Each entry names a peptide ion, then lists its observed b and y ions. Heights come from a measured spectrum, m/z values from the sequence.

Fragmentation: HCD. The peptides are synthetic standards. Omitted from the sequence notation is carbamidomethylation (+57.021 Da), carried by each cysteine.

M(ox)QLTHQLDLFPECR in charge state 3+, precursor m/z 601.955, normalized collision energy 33
175.119	10	y_1
276.101	8	b_2
281.126	25	y_4 2+
314.150	1	b_5 2+
335.150	20	y_2
354.660	5	y_5 2+
378.179	8	b_6 2+
389.185	4	b_3
464.192	7	y_3
492.234	27	b_8 2+
548.776	3	b_9 2+
561.245	100	y_4
657.817	4	y_10 2+
708.313	26	y_5
755.350	5	b_6
764.882	2	y_12 2+
821.397	15	y_6
868.435	2	b_7
936.424	14	y_7
983.461	17	b_8
1049.508	8	y_8
1096.546	9	b_9
1177.567	3	y_9

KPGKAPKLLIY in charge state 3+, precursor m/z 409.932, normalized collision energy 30
182.081	100	y_1
226.155	11	b_2
241.658	1	b_5 2+
283.176	6	b_3
295.165	5	y_2
373.744	1	y_6 2+
410.774	16	b_8 2+
411.271	11	b_4
467.316	55	b_9 2+
482.309	5	b_5
523.858	22	b_10 2+
550.347	4	y_10 2+
579.361	3	b_6
707.456	5	b_7
746.481	2	y_6
820.540	8	b_8
933.624	5	b_9

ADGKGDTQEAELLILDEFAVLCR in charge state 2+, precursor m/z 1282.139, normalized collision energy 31
335.150	17	y_2
372.188	17	b_4
429.209	14	b_5
448.234	28	y_3
544.236	28	b_6
547.302	19	y_4
618.339	17	y_5
773.342	15	b_8
894.450	80	y_7
902.385	31	b_9
973.422	31	b_10
1009.477	57	y_8
1102.465	26	b_11
1122.561	100	y_9
1189.107	65	y_21 2+
1215.549	27	b_12
1235.645	92	y_10
1328.633	40	b_13
1348.729	70	y_11
1441.717	23	b_14
1461.813	68	y_12
1590.856	38	y_13
1661.893	44	y_14
1790.936	25	y_15

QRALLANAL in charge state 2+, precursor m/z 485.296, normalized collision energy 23
132.102	31	y_1
203.139	36	y_2
285.167	4	b_2
317.182	9	y_3
327.208	8	b_6 2+
384.230	100	b_7 2+
388.219	8	y_4
419.748	93	b_8 2+
469.288	16	b_4
582.372	44	b_5
653.409	54	b_6
767.452	89	b_7
838.489	47	b_8

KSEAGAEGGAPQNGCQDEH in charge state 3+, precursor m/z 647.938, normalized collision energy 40
156.077	100	y_1
285.119	28	y_2
337.161	8	b_7 2+
365.672	10	b_8 2+
373.132	5	y_6 2+
400.146	27	y_3
416.214	5	b_4
473.235	9	b_5
528.205	9	y_4
542.709	41	y_9 2+
544.273	31	b_6
673.315	15	b_7
688.236	16	y_5
730.337	5	b_8
745.257	42	y_6
787.358	50	b_9
858.395	87	b_10
859.300	40	y_7
1084.411	15	y_9

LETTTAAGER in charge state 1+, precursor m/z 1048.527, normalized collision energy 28
175.119	94	y_1
243.134	3	b_2
304.162	4	y_2
361.183	11	y_3
432.220	15	y_4
445.229	2	b_4
503.257	13	y_5
546.277	4	b_5
604.305	11	y_6
617.314	11	b_6
688.351	12	b_7
705.353	9	y_7
745.373	5	b_8
806.400	100	y_8
874.415	6	b_9

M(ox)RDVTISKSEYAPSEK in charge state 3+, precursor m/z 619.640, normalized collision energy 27
147.113	14	y_1
460.240	50	y_4
517.769	21	b_9 2+
519.759	21	y_9 2+
531.277	21	y_5
563.275	29	y_10 2+
582.290	29	b_10 2+
619.287	64	b_5
663.822	7	b_11 2+
694.341	50	y_6
699.340	21	b_12 2+
719.875	7	y_13 2+
732.371	71	b_6
791.383	7	b_14 2+
819.403	57	b_7
823.383	29	y_7
855.904	14	b_15 2+
910.415	100	y_8
947.498	7	b_8
1038.510	7	y_9
1125.542	14	y_10

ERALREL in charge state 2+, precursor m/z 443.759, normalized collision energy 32
132.102	27	y_1
261.145	2	y_2
286.151	13	b_2
313.690	40	b_5 2+
357.188	8	b_3
378.212	61	b_6 2+
379.238	100	y_6 2+
417.246	23	y_3
470.272	19	b_4
530.330	22	y_4
601.367	83	y_5

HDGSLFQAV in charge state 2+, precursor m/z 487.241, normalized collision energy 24
118.086	25	y_1
189.123	53	y_2
253.093	2	b_2
317.182	7	y_3
329.153	47	b_6 2+
393.182	64	b_7 2+
397.147	3	b_4
428.701	37	b_8 2+
464.250	2	y_4
510.231	62	b_5
657.299	63	b_6
785.358	100	b_7
856.395	38	b_8